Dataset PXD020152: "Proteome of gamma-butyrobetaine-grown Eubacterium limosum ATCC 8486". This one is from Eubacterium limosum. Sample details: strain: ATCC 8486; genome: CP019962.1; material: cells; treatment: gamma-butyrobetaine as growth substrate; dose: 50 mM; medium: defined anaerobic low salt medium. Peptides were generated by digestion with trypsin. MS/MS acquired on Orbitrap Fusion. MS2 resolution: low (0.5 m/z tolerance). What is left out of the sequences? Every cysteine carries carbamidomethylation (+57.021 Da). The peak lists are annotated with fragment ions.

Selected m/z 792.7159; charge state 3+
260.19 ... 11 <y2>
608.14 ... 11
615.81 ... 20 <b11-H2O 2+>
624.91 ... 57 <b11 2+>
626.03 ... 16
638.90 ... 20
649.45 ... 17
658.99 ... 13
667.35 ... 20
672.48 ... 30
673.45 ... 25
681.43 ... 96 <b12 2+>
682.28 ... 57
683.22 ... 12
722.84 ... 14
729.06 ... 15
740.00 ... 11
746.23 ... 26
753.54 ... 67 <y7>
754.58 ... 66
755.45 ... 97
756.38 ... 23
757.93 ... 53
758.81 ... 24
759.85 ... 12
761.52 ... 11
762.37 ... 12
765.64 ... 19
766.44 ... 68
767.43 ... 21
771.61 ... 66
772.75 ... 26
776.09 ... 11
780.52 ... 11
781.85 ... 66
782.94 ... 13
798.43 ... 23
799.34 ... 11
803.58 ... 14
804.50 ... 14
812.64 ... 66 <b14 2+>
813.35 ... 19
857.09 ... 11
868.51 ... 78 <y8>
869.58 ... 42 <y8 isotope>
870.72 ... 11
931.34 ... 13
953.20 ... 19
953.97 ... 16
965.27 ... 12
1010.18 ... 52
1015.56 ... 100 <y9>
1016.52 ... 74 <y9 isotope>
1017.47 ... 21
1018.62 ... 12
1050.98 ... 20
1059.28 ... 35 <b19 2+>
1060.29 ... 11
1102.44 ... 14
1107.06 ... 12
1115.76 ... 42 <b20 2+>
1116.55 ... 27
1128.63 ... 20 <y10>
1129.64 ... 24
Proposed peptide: GMEHGM[Oxidation]EPTDM[Oxidation]LFDPLALVIK, probability 45%; GM[Oxidation]EHGMEPTDM[Oxidation]LFDPLALVIK, probability 20%; GM[Oxidation]EHGM[Oxidation]EPTDMLFDPLALVIK, probability 20%
From protein: Carbon monoxide dehydrogenase (acsE, A0A0U3EME7); Species: Eubacterium limosum; Observed mass: 2375.126 Da